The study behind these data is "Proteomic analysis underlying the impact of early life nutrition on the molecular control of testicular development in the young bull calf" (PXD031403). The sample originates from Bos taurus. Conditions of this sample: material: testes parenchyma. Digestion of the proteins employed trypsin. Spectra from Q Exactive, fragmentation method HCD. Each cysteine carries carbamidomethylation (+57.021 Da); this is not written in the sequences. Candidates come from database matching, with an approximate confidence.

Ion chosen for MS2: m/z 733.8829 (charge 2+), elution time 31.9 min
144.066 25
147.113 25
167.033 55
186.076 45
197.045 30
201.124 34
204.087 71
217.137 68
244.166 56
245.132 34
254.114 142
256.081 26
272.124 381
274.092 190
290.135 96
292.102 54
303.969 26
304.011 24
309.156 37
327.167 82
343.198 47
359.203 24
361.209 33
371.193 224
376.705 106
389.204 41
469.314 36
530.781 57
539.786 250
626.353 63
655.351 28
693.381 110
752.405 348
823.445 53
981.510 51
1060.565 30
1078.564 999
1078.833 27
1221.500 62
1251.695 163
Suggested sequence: STTVPGTAPPAGAPSR (high)
Monoisotopic mass: 1465.7525 Da
Precursor error: -0.9 ppm
Bonds covered: 7 of 15
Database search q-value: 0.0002
From protein: Microtubule-associated protein 4 (MAP4, P36225)
Protein's organism: Bos taurus
Neutral mass: 1465.751 Da
Order not fixed by the main ion series: S1-T3, G6-T7, P10-A13, P14-R16
Interpreted peaks: y3 = 359.203 | y7 = 655.351 | y8 = 752.405 | y8++ = 376.705 | y9 = 823.445 | y11 = 981.510 | y12 = 1078.564 | y12++ = 539.786 | b3 = 290.135 | b4 = 389.204 | y12-H2O++ = 530.781 | b3-H2O = 272.124 | b4-H2O = 371.193 | a4 = 361.209 | internal-TV = 201.124 | internal-PGTA = 327.167